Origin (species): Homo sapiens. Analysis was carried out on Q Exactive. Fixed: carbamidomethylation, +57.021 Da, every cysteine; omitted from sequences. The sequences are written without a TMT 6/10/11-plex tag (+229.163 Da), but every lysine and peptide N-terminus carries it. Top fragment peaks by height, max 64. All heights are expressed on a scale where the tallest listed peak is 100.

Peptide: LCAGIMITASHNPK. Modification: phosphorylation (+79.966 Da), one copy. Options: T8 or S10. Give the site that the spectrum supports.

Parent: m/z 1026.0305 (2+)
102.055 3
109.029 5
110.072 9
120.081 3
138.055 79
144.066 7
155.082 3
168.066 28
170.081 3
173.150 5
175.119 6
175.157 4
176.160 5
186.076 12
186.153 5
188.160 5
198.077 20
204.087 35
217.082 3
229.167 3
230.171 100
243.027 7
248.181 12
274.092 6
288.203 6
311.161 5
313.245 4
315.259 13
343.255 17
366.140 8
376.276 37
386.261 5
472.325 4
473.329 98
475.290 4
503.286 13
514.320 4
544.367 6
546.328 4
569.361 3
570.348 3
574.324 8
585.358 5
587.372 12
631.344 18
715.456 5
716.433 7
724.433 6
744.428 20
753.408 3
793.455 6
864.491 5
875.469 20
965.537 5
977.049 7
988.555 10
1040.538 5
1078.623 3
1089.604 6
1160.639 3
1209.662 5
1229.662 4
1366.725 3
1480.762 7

The observation of b8 at 1089.604 and b9 at 1160.639 is consistent with S10 and inconsistent with T8. Site: S10. Peptide: LCAGIMITAS(ph)HNPK.

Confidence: 0.99
Fragment assignments: immonium H (110.072), tag ion (230.171), a1 (315.259), b1 (343.255), y1 (376.276), y2 (473.329), a2 (475.290), b2 (503.286), a3 (546.328), y3-H2O (569.361), y3-NH3 (570.348), b3 (574.324), y3 (587.372), b4 (631.344), a5 (716.433), y4 (724.433), b5 (744.428), y5-H3PO4 (793.455), y6-H3PO4 (864.491), b6 (875.469), y7-H3PO4 (965.537), precursor-H3PO4(2+) (977.049), b7 (988.555), y8-H3PO4 (1078.623), b8 (1089.604), b9 (1160.639), y9-H3PO4 (1209.662), b10-H3PO4 (1229.662), b11-H3PO4 (1366.725), b12-H3PO4 (1480.762)